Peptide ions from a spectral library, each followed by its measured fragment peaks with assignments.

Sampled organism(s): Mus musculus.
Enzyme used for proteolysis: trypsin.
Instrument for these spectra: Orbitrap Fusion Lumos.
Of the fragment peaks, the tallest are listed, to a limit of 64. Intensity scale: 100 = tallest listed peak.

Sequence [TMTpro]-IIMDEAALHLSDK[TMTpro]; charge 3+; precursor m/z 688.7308
102.055 16 immonium E
106.486 6
110.072 100 immonium H
120.082 18
136.076 10
137.344 7
159.078 13
175.120 15
197.129 10
221.737 6
223.156 14 int. LH-CO
229.095 18
230.173 15
251.152 17 int. LH
305.216 18 tag ion
342.184 9
388.290 11
390.303 17 a1
418.301 37 b1
419.310 8
451.324 23 y1
531.381 26 b2
566.351 12 y2
590.354 7
618.420 16
653.385 28 y3
662.429 12 b3
766.468 22 y4
777.452 19 b4
903.524 8 y5
906.497 23 b5
925.496 8
964.555 8
977.544 15 b6
1035.594 9
1048.580 25 b7
1049.570 19
1161.659 12 b8
1215.667 9
1220.686 11
1221.686 38
Conf.: 0.99